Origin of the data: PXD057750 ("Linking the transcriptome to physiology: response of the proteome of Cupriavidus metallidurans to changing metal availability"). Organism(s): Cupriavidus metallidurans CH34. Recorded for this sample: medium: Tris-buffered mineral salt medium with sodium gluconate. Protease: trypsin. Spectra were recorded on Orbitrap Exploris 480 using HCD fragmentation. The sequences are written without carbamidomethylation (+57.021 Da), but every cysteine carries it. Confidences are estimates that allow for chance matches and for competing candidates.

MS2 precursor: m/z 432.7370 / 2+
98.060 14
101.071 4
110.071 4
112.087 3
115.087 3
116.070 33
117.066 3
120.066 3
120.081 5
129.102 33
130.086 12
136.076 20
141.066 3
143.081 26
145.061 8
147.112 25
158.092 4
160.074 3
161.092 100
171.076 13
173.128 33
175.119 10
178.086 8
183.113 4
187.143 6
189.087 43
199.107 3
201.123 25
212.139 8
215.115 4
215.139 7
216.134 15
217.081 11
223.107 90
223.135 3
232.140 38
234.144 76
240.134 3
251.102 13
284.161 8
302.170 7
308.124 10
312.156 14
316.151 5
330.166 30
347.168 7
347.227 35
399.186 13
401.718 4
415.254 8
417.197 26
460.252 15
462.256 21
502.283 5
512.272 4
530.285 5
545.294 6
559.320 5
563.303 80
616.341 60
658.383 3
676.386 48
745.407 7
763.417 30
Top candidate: TSITDISK
ID confidence: 99%
PTMs: none
Formula: C36H65N9O15
Theoretical neutral mass: 863.4600 Da
Matched intensity: 61%
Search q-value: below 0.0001
Source protein: Transcriptional regulator, IclR family (Rmet_1205, Q1LP35)
Location: 176-183
Protein's organism: Cupriavidus metallidurans
Precursor neutral mass: 863.459 Da
Residues the ladder does not order: none
Fragment ions: 129.102 y1-H2O, 130.086 y1-NH3, 147.112 y1, 161.092 a2, 171.076 b2-H2O, 173.128 SI-CO internal, 183.113 SI-H2O internal, 187.143 IT-CO internal, 189.087 b2, 201.123 SI internal, 215.139 IT internal, 216.134 y2-H2O, 217.081 TD internal, 234.144 y2, 284.161 b3-H2O, 302.170 b3, 312.156 ITD-H2O internal, 316.151 DIS internal, 330.166 ITD internal, 347.227 y3, 417.197 SITD internal, 462.256 y4, 545.294 y5-H2O, 563.303 y5, 676.386 y6, 745.407 y7-H2O, 763.417 y7
Probable second peptide in the scan: SYGVIDGR, charge 2, m/z 433.72; its peaks: 175.119 y1, 232.140 y2, 251.102 b2, 308.124 b3, 347.168 y3, 460.252 y4, 559.320 y5, 616.341 y6